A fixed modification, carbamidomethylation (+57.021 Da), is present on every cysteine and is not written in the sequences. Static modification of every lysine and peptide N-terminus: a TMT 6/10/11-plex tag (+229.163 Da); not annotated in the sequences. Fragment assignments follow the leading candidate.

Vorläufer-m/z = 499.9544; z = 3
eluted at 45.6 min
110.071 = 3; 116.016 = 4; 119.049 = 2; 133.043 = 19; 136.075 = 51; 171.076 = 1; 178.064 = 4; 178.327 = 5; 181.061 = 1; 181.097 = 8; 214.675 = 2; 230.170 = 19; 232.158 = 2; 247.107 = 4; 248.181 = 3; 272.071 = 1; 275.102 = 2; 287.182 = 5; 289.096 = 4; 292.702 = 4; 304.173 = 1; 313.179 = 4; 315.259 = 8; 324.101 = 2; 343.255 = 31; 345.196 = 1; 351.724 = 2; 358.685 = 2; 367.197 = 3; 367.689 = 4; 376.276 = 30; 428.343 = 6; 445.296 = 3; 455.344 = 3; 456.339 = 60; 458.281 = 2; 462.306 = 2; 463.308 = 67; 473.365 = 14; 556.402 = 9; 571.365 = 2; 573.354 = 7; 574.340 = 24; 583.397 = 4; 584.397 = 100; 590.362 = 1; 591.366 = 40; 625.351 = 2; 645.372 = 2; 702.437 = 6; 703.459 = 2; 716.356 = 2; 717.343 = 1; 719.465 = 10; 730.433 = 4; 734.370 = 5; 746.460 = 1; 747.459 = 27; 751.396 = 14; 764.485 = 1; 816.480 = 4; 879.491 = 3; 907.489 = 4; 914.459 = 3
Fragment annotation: 376.28 is y1+ +K, 463.31 is y2+ +S, 232.16 is y2++, 591.37 is y3+ +Q, 751.40 is y4+ +C, 914.46 is y5+ +Y, 343.26 is b1+ +L, 456.34 is b2+ +I, 584.40 is b3+ +Q, 747.46 is b4+ +Y, 907.49 is b5+ +C, 445.30 is y2-H2O+, 573.35 is y3-H2O+, 574.34 is y3-NH3+, 287.18 is y3-H2O++, 734.37 is y4-NH3+, 367.20 is y4-H2O++, 367.69 is y4-NH3++, 730.43 is b4-NH3+, 315.26 is a1+, 428.34 is a2+, 556.40 is a3+, 719.47 is a4+, 879.49 is a5+, 289.10 is int(CQ), 324.10 is int(YC), 133.04 is immonium C(cam), 136.08 is immonium Y, 230.17 is whole tag
Top candidate: LIQYCQSK
How sure: near certain, 99%
Mods: only the fixed ones | Precursor mass error: -0.9 ppm | Intensity explained: 84% | Bond coverage: 7 of 7

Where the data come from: Source organism: Homo sapiens. Recorded for this sample: material: cultured cells. Protease: trypsin. The peptide ions were fragmented by HCD; the mass spectrometer was Orbitrap Fusion Lumos.